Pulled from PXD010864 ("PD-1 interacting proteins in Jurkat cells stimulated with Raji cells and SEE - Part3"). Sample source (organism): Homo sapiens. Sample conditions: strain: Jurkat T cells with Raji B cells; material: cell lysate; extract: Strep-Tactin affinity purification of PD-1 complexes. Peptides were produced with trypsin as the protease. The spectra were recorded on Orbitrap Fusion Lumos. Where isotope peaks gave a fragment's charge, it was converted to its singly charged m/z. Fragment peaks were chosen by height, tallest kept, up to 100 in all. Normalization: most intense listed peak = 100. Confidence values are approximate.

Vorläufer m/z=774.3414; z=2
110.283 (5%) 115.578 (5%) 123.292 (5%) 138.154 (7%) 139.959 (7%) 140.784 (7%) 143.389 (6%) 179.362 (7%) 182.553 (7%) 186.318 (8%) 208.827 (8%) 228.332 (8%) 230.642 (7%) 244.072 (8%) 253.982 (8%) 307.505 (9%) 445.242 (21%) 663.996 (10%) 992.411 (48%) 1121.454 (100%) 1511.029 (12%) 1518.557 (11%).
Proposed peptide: AANGLEADNSC[+57.0215]PNSK
Confidence: 60%
Not ruled out: another sequence or form 40%
Measured neutral mass: 1546.668 Da
Ions assigned: y4 = 445.242; y9 = 992.411; y10 +E = 1121.454